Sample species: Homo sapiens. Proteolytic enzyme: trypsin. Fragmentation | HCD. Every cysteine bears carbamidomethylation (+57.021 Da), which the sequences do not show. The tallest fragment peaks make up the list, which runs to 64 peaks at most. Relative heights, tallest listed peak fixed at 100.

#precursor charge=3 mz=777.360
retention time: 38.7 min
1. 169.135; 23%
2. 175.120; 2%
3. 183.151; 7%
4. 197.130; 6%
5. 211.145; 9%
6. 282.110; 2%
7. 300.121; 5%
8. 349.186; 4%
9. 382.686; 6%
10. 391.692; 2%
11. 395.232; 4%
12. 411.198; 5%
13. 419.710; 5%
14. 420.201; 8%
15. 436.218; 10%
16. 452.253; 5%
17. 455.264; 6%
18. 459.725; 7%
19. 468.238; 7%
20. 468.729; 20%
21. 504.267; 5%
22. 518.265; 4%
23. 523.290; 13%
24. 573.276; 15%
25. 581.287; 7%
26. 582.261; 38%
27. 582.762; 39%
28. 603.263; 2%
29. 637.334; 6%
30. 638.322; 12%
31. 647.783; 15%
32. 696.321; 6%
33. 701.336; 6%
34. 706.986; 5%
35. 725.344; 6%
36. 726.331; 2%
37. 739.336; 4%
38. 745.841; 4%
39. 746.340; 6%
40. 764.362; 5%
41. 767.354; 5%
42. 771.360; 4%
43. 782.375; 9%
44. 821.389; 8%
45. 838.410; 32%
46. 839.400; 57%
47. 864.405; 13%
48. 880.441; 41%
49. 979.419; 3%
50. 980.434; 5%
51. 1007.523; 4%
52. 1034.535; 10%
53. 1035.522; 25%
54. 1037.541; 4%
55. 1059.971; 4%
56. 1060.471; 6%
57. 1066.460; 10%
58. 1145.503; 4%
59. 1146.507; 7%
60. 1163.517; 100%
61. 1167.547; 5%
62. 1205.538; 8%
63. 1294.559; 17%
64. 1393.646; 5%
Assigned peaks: 175.120 (y1) | 349.186 (y3) | 436.218 (y4) | 573.276 (y5) | 701.336 (y6) | 864.405 (y7) | 979.419 (y8) | 1066.460 (y9) | 1163.517 (y10) | 582.261 (y10(2+)) | 1294.559 (y11) | 647.783 (y11(2+)) | 745.841 (y13(2+)) | 1167.547 (b13) | 1145.503 (y10-H2O) | 771.360 (prec-H2O(3+)) | 282.110 (int(PSD-H2O)) | 300.121 (int(PSD)) | 582.762 (y10(2+) iso1) | 746.340 (y13(2+) iso1)
ID: [Acetyl]-LGPSGANSGGPVMPSDYQHSSSR
Confidence: 99%
Modified residues: acetylation on the N-terminus
Share of listed intensity explained: 41%
Cleavages seen: 11 of 22
Taxon: Homo sapiens
Neutral mass: 2329.058 Da